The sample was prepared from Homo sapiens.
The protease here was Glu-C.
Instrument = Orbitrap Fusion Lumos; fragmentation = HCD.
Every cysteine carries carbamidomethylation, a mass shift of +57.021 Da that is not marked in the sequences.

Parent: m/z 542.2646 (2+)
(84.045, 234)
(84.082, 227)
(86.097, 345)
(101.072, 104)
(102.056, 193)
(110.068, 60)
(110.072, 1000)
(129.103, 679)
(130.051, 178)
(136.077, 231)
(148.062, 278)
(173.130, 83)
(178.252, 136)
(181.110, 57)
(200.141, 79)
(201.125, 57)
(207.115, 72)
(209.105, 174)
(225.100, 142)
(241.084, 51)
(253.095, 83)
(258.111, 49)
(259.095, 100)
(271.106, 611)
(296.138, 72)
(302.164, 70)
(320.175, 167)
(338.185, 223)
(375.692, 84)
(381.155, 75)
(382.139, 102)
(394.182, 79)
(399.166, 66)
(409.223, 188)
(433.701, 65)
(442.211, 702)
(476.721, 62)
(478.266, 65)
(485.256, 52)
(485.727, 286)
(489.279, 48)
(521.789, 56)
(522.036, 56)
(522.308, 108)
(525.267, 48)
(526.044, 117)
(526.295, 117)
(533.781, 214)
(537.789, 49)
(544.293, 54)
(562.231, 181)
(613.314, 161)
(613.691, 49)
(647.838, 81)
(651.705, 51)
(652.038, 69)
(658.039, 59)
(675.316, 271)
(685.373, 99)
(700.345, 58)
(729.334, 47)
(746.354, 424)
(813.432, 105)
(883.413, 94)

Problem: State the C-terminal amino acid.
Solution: Residue: aspartate (D).

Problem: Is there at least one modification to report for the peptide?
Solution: No, there is none to report.

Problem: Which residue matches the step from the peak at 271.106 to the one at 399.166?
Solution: Delta = 128.060; match: glutamine (Q) (residue mass 128.059).

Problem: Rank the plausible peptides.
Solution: LSHALYQHD - very strong, 99%

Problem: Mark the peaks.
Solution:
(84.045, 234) immonium Q-NH3
(84.082, 227) n/a
(86.097, 345) immonium L/I
(101.072, 104) immonium Q
(102.056, 193) n/a
(110.068, 60) n/a
(110.072, 1000) immonium H
(129.103, 679) n/a
(130.051, 178) n/a
(136.077, 231) immonium Y
(148.062, 278) n/a
(173.130, 83) a2
(178.252, 136) n/a
(181.110, 57) internal HA-CO
(200.141, 79) n/a
(201.125, 57) b2
(207.115, 72) n/a
(209.105, 174) internal HA
(225.100, 142) internal SH
(241.084, 51) n/a
(253.095, 83) y2-H2O
(258.111, 49) n/a
(259.095, 100) n/a
(271.106, 611) y2
(296.138, 72) internal SHA
(302.164, 70) n/a
(320.175, 167) b3-H2O
(338.185, 223) b3
(375.692, 84) n/a
(381.155, 75) y3-H2O
(382.139, 102) y3-NH3
(394.182, 79) n/a
(399.166, 66) y3
(409.223, 188) b4
(433.701, 65) y7-NH3(2+)
(442.211, 702) y7(2+)
(476.721, 62) y8-H2O(2+)
(478.266, 65) n/a
(485.256, 52) internal HALY
(485.727, 286) y8(2+)
(489.279, 48) n/a
(521.789, 56) n/a
(522.036, 56) n/a
(522.308, 108) b5
(525.267, 48) n/a
(526.044, 117) n/a
(526.295, 117) n/a
(533.781, 214) n/a
(537.789, 49) n/a
(544.293, 54) n/a
(562.231, 181) y4
(613.314, 161) n/a
(613.691, 49) n/a
(647.838, 81) n/a
(651.705, 51) n/a
(652.038, 69) n/a
(658.039, 59) n/a
(675.316, 271) y5
(685.373, 99) b6
(700.345, 58) n/a
(729.334, 47) y6-NH3
(746.354, 424) y6
(813.432, 105) b7
(883.413, 94) y7

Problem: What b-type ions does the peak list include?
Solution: b2, b3, b4, b5, b6 and b7.

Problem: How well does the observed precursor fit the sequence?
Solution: The error is +0.1 ppm, given a calculated m/z of 542.2645.

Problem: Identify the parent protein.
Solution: Pre-mRNA-processing factor 19 (PRPF19, Q9UMS4), residues 103 to 111.

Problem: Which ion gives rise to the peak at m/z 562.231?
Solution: Ion: y4. m/z: 562.231. Corresponds to the last 4 residues (YQHD), charge 1+.